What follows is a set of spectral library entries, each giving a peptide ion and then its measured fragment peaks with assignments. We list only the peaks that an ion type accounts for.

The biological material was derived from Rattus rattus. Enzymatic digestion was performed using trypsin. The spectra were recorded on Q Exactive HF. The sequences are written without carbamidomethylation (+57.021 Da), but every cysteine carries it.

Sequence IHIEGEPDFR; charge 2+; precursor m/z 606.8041
84.045	84	E-H2O immonium
86.097	95	L/I immonium
88.040	8	D immonium
110.072	91	H immonium
120.081	8	F immonium
158.092	9	y(1)-NH3+
175.119	17	y(1)+
213.086	11	internal PD
223.155	57	a(2)+
251.150	100	b(2)+
305.159	8	y(2)-NH3+
322.187	100	y(2)+
362.182	8	internal HIE-H2O
364.233	17	b(3)+
380.193	9	internal HIE
517.237	13	y(4)-NH3+
534.266	19	y(4)+
720.331	17	y(6)+
831.365	9	y(7)-H2O+
849.367	22	y(7)+
962.455	46	y(8)+
Certainty: 99%

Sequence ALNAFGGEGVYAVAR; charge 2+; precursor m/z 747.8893
120.081	50	F immonium
136.075	29	Y immonium
157.133	62	a(2)+
158.092	20	y(1)-NH3+
175.122	56	y(1)+
185.129	38	b(2)+
186.087	31	internal NA
299.171	75	b(3)+
333.156	12	internal NAF
370.209	16	b(4)+
416.258	14	y(4)+
579.323	25	y(5)+
735.413	45	y(7)+
921.474	29	y(9)+
978.497	100	y(10)+
1125.565	59	y(11)+
Certainty: 99%